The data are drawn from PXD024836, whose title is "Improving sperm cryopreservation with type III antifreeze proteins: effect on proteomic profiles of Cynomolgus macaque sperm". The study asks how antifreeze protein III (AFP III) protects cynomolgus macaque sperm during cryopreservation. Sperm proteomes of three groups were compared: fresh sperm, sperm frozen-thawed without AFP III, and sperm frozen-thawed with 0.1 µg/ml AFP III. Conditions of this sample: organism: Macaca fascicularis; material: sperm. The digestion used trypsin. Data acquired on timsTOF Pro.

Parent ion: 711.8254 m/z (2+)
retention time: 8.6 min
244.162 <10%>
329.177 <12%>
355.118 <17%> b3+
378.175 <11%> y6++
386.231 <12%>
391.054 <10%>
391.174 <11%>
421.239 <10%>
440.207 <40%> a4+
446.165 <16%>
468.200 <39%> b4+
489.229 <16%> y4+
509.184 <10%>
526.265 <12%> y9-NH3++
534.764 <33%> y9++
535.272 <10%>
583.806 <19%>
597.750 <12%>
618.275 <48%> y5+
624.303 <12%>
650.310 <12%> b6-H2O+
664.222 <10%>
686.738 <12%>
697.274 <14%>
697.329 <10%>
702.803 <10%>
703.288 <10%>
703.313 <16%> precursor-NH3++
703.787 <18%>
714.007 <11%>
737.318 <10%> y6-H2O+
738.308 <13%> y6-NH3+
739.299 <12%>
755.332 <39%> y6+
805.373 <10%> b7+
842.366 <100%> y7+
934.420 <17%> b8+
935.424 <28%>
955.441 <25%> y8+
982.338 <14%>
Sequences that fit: {"(-18.01)-EQDLLSHEQEGR": "likely"}